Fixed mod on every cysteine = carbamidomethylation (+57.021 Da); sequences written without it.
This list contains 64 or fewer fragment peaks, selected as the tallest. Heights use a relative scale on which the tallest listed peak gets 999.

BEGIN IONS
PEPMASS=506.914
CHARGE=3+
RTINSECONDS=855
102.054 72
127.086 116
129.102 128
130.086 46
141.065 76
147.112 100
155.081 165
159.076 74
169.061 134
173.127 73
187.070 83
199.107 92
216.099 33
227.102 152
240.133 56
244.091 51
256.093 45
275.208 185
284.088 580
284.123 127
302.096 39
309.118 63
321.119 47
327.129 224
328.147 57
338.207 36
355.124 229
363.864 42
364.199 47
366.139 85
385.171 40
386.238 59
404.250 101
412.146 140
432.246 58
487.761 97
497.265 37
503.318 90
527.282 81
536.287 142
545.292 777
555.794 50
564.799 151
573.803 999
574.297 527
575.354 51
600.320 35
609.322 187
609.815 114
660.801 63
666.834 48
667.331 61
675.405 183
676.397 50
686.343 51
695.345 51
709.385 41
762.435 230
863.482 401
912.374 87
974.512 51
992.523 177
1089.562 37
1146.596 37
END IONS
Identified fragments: 147.112: y1 | 275.208: y2 | 404.250: y3 | 503.318: y4 | 675.405: y6 | 338.207: y6++ | 762.435: y7 | 863.482: y8 | 432.246: y8++ | 992.523: y9 | 545.292: y10++ | 1146.596: y11 | 573.803: y11++ | 609.322: y12++ | 666.834: y13++ | 695.345: y14++ | 187.070: b2 | 302.096: b3 | 129.102: y1-H2O | 130.086: y1-NH3 | 386.238: y3-H2O | 974.512: y9-H2O | 487.761: y9-H2O++ | 536.287: y10-H2O++ | 564.799: y11-H2O++ | 600.320: y12-H2O++ | 686.343: y14-H2O++ | 169.061: b2-H2O | 284.088: b3-H2O | 355.124: b4-H2O | 412.146: b5-H2O | 102.054: a1 | 159.076: a2 | 127.086: internal GP-CO | 155.081: internal GP | 199.107: internal PE-CO | 227.102: internal PE | 244.091: internal GDA | 284.123: internal GPE | 328.147: internal PET | 385.171: internal GPET | 667.331: y13++ isotope
Proposed sequence: EGDAGPETSTAVEKK (0.99)
Modified residues: none; Chemical formula: C62H103N17O27; Calculated mass: 1517.7209 Da; Backbone bonds with an ion: 13 of 14

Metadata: Fragmentation used: HCD. These are synthetic peptides, not a digest.